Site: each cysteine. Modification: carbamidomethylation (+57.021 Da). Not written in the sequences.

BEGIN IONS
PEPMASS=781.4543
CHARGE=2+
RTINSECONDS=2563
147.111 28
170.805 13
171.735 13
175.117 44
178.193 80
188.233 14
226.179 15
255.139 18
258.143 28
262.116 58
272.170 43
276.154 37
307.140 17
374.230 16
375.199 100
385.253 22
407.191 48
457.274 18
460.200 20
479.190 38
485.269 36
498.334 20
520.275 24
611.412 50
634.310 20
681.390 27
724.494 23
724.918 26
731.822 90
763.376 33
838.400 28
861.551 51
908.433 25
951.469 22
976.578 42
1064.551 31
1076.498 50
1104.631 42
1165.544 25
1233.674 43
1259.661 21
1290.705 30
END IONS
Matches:
1. ISKEQDHIIIIPR (almost certain)
Modifications: none | Elemental formula: C70H120N20O20 | Mass error: -3.0 ppm | Explained intensity: 39% | Protein match: Gamma-adducin (ADD3, Q9UEY8) | Residues: 165-177 | Precursor neutral mass: 1560.894 Da | Order not fixed by the main ion series: none
Explained peaks:
m/z 175.117: y1
m/z 255.139: y2-NH3
m/z 272.170: y2
m/z 385.253: y3
m/z 498.334: y4
m/z 611.412: y5
m/z 681.390: y11^2+
m/z 724.494: y6
m/z 724.918: y12^2+
m/z 838.400: b7
m/z 861.551: y7
m/z 951.469: b8
m/z 976.578: y8
m/z 1064.551: b9
m/z 1104.631: y9
m/z 1233.674: y10
m/z 1290.705: b11

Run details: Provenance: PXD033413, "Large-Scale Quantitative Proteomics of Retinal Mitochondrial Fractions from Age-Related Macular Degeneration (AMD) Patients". The material is from Homo sapiens. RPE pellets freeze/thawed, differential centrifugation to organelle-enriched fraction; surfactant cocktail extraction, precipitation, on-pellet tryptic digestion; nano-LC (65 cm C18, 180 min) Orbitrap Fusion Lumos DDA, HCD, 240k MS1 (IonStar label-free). Sample details: material: retinal pigment epithelium, organelle-enriched fraction; clinical group: early AMD (Minnesota Grading System stage 2). The protease used was trypsin. Data were collected on Orbitrap Fusion Lumos.